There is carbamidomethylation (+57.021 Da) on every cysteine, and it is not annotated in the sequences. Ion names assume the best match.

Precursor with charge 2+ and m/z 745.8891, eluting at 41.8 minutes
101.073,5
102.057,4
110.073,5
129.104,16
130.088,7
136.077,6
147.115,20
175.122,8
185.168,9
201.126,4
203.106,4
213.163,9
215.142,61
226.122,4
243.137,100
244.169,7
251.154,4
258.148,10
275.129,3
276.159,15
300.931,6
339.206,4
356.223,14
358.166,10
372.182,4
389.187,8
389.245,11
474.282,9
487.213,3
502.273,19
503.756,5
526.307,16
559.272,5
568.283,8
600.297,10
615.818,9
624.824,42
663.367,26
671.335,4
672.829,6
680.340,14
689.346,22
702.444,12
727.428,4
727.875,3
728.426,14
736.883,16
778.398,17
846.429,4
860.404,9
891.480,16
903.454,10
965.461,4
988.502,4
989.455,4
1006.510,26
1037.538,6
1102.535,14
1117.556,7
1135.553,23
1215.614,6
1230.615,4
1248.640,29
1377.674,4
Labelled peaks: 147.115: y1; 276.159: y2; 389.245: y3; 526.307: y4; 663.367: y5; 778.398: y6; 891.480: y7; 1006.510: y8; 503.756: y8++; 1135.553: y9; 568.283: y9++; 1248.640: y10; 624.824: y10++; 1377.674: y11; 689.346: y11++; 243.137: b2; 356.223: b3; 600.297: b5; 1102.535: b9; 1215.614: b10; 672.829: b11++; 129.104: y1-H2O; 130.088: y1-NH3; 258.148: y2-H2O; 988.502: y8-H2O; 559.272: y9-H2O++; 615.818: y10-H2O++; 680.340: y11-H2O++; 215.142: a2; 736.883: p-H2O++; 251.154: internal HL; 275.129: internal HH; 358.166: internal LED; 372.182: internal ELE; 487.213: internal ELED; 102.057: imm(E); 110.073: imm(H)
Likeliest peptide: IELEDIDHHLEK
Confidence: 99%
Elemental formula: C65H103N17O23 | Monoisotopic mass: 1489.7413 Da | Mass error: +15.0 ppm | Protein match: D-alanine--D-alanyl carrier protein ligase (dltA, A0A1D2LZF9) | Residues: 410-421 | Neutral mass: 1489.764 Da

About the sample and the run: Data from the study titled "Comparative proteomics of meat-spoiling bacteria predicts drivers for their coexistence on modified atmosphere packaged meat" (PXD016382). Sample details: material: bacterial cells; medium: meat simulation medium; time: exponential growth phase. Peptides were produced with trypsin as the protease. Data were collected with HCD fragmentation on Q Exactive HF-X.